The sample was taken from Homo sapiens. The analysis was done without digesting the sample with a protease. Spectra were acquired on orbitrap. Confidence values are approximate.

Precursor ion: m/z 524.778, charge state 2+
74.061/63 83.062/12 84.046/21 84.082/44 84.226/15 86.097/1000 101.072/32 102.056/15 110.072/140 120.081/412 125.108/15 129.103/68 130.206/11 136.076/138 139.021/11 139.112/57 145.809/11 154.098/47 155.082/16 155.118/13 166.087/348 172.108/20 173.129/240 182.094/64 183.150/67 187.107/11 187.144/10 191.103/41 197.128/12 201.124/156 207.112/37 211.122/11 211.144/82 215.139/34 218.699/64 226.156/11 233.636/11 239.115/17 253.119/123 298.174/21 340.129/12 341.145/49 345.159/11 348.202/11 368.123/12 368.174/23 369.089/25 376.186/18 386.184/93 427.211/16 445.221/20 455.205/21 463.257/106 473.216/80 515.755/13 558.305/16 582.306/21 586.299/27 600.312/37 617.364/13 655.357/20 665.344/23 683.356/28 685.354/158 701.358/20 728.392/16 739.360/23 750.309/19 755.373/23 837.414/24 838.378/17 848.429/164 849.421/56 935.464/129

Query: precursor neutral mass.
In daltons, 1047.541, from (m/z − 1.00728) × 2.

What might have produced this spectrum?
* LSFTHPISF	confident

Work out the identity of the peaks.
166.087 is y1 | 253.119 is y2 | 463.257 is y4 | 600.312 is y5 | 701.358 is y6 | 848.429 is y7 | 935.464 is y8 | 201.124 is b2 | 586.299 is b5 | 683.356 is b6 | 582.306 is y5-18 | 665.344 is b6-18 | 173.129 is a2 | 558.305 is a5 | 655.357 is a6 | 183.150 is internal PI-28 | 211.122 is internal TH-28 | 211.144 is internal PI | 239.115 is internal TH | 298.174 is internal PIS | 348.202 is internal HPI | 368.174 is internal FTH-18 | 386.184 is internal FTH | 473.216 is internal SFTH | 74.061 is Imm-T | 86.097 is Imm-L/I | 110.072 is Imm-H | 120.081 is Imm-F

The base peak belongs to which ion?
Ion Imm-L/I is the peak at m/z 86.097: the immonium ion of leucine or isoleucine.

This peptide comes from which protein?
Sister chromatid cohesion protein PDS5 homolog B (PDS5B, Q9NTI5), residues 656 to 664.